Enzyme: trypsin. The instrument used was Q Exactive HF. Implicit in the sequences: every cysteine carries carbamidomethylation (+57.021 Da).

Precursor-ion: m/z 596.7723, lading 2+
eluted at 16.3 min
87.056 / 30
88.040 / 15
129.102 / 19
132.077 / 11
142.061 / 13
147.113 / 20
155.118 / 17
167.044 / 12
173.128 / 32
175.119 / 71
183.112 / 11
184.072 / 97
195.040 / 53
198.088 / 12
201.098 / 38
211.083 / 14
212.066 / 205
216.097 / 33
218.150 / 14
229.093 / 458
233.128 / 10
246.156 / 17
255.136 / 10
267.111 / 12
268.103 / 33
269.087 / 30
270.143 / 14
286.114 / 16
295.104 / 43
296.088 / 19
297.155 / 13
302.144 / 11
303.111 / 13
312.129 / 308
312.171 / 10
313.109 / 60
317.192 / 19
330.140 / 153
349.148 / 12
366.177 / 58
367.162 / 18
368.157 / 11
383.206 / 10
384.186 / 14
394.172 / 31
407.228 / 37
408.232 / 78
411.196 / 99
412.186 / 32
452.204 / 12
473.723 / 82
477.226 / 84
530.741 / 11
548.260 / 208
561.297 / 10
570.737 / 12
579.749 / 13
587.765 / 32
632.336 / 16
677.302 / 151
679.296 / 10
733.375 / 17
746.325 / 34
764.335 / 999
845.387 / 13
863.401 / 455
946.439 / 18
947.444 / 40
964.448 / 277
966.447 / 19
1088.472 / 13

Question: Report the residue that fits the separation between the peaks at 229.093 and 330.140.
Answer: The peaks are 101.047 apart, matching threonine (T) with residue mass 101.048.

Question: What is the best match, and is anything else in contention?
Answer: NNTVSEACAAR
Probability correct: 0.99

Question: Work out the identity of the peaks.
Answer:
y7	764.335
b2	229.093
y8	863.401
b3-H2O	312.129
y9	964.448
y5	548.260
b2-NH3	212.066
b3	330.140
y6	677.302
b4-H2O	411.196
y4	477.226
y9-H2O 2+	473.723
y1	175.119
a2	201.098
y7-H2O	746.325
internal NT	216.097
p-H2O 2+	587.765
b4-NH3	412.186
a1	87.056
y3	317.192
y9-H2O	946.439
y2	246.156
b2-H2O	211.083
y8-H2O	845.387
internal ACA	303.111
internal NT-H2O	198.088
y10-H2O 2+	530.741
a3	302.144